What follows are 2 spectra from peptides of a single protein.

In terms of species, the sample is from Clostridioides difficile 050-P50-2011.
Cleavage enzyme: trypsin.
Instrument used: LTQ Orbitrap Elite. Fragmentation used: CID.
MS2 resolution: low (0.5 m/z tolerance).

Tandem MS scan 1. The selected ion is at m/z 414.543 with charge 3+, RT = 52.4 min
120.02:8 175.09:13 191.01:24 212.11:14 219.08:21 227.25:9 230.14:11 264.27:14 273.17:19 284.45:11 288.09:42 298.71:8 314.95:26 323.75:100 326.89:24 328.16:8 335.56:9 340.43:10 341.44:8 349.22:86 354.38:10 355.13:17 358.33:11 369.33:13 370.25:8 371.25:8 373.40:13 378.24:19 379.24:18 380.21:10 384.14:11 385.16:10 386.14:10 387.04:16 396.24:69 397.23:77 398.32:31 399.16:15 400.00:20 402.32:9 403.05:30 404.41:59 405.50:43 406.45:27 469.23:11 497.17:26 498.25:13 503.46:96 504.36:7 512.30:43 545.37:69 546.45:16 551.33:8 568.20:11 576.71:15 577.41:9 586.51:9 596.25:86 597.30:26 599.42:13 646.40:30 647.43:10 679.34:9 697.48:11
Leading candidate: AFDYVTQEIR
P(correct): 99%
Peak identities: 120.02 -> imm F | 175.09 -> y1 | 219.08 -> b2 | 288.09 -> y2 | 298.71 -> b5^2 | 323.75 -> y5^2 | 349.22 -> b6^2 | 373.40 -> y6^2 | 404.41 -> b7-H2O^2 | 497.17 -> b4 | 512.30 -> y8^2 | 545.37 -> y4 | 546.45 -> y4 M+1 | 596.25 -> b5 | 597.30 -> b5 M+1 | 646.40 -> y5 | 647.43 -> y5 M+1

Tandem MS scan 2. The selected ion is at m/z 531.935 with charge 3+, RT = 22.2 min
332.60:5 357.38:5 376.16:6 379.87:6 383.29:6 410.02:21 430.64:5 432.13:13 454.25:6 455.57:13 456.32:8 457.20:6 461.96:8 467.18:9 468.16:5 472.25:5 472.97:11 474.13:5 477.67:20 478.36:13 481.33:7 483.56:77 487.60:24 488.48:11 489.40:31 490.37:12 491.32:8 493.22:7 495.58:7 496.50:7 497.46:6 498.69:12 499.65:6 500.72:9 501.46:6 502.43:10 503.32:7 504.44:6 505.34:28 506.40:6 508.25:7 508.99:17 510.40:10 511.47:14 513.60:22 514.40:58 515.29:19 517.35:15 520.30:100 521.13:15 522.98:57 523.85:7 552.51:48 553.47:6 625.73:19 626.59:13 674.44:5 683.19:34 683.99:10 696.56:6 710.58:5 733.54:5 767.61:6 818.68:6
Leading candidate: AGTNM[+15.9949]ERPGPLAAHR
P(correct): 99%
Peak identities: 383.29 -> y3 | 410.02 -> y8^2 | 454.25 -> y4 | 489.40 -> y13^3 | 505.34 -> b10-H2O^2 | 514.40 -> b10^2 | 552.51 -> y10^2 | 625.73 -> y11^2 | 683.19 -> y12^2 | 733.54 -> y13^2

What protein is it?
D-proline reductase (Dithiol) proprotein PrdA (prdA, A0A9P3YR60).

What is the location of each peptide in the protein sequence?
AGTNMERPGPLAAHR (313-327), AFDYVTQEIR (328-337).

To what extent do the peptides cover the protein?
The peptides include 25 of the 626 residues of the protein (4%).